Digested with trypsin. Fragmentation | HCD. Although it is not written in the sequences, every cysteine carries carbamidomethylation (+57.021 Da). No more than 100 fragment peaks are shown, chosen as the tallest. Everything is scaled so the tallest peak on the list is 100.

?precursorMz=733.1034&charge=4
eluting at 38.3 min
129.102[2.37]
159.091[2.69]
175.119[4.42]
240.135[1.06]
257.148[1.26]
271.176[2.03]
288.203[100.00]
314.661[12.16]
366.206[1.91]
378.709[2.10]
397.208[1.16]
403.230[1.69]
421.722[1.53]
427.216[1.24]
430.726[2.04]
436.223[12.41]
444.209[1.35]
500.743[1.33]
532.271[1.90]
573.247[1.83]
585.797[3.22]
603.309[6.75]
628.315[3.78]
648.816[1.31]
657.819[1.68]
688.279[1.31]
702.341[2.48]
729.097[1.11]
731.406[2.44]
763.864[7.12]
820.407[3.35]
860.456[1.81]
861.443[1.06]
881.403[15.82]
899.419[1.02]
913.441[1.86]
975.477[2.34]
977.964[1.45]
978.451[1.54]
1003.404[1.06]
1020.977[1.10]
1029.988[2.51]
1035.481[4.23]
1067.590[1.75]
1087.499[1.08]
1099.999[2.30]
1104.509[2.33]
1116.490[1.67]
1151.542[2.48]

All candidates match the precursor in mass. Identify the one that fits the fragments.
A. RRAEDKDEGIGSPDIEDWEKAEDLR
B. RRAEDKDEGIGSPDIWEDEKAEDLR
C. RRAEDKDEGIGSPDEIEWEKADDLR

The answer is B.

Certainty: very strong
Fragment ions: 159.091 [W immonium] | 175.119 [y(1)] | 257.148 [b(4)^2] | 271.176 [y(2)-17] | 288.203 [y(2)] | 314.661 [b(5)^2] | 366.206 [y(6)^2] | 378.709 [b(6)^2] | 403.230 [y(3)] | 421.722 [y(7)-18^2] | 427.216 [b(7)-18^2] | 430.726 [y(7)^2] | 436.223 [b(7)^2] | 444.209 [int AEDK] | 500.743 [b(8)^2] | 532.271 [y(4)] | 585.797 [b(10)^2] | 603.309 [y(5)] | 628.315 [b(5)] | 648.816 [b(12)-18^2] | 657.819 [b(12)^2] | 702.341 [y(11)^2] | 731.406 [y(6)] | 763.864 [b(14)^2] | 820.407 [b(15)^2] | 860.456 [y(7)] | 881.403 [b(23)^3] | 913.441 [b(16)^2] | 975.477 [y(8)] | 977.964 [b(17)^2] | 1020.977 [y(18)-18^2] | 1029.988 [y(18)^2] | 1035.481 [b(18)^2] | 1087.499 [y(19)^2] | 1099.999 [b(19)^2] | 1104.509 [y(9)] | 1151.542 [y(20)^2]